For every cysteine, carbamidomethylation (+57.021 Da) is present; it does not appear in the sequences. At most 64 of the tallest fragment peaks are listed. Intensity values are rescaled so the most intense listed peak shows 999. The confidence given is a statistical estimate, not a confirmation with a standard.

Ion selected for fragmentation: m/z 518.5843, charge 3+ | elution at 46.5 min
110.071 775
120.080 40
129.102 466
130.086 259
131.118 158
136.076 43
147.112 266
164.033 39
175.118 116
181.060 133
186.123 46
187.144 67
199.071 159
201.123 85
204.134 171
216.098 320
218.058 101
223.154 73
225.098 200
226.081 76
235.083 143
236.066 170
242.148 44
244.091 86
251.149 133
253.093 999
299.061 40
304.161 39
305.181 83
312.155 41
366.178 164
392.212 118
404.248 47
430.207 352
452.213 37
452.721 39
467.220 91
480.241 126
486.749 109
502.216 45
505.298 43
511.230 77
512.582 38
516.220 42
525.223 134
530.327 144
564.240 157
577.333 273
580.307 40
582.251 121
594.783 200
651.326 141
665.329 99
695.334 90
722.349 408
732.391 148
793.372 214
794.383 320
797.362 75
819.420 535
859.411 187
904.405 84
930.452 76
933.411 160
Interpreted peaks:
147.11,y1+ +K
204.13,y2+ +G
305.18,y3+ +T
392.21,y4+ +S
505.30,y5+ +I
665.33,y6+ +C
722.35,y7+ +G
859.41,y8+ +H
430.21,y8++
486.75,y9++ +I
594.78,y11++ +SE
651.33,y12++ +I
480.24,y13+++ +H
253.09,b2+ +DH
366.18,b3+ +I
582.25,b5+ +SE
695.33,b6+ +I
525.22,b9++ +HGC
129.10,y1-H2O+
130.09,y1-NH3+
186.12,y2-H2O+
235.08,b2-H2O+
564.24,b5-H2O+
516.22,b9-H2O++
225.10,a2+
512.58,precursor-H2O+++
201.12,int(IS)
218.06,int(GC)
223.15,int(HI-CO)
251.15,int(HI)
467.22,int(HISE)
110.07,Imm-H
Candidate sequences:
- DHISEIHGCISTGK (99%)
Mods: only the fixed ones
Molecular formula: C64H104N20O23S
Error: +0.4 ppm
Explained intensity: 62%
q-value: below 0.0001
Protein: Serine/threonine-protein kinase RIO1 (Riok1, Q922Q2)

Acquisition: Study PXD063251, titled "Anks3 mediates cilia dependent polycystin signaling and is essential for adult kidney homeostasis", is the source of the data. Source species: Mus musculus. Sample conditions: strain: Pkd1 flox/flox; Pax8rtTA; TetOCre; material: primary kidney cell culture; extract: anti-Anks3 immunoprecipitate, 75 kDa gel band. Proteolytic enzyme: trypsin. The measurements were made on Q Exactive Plus.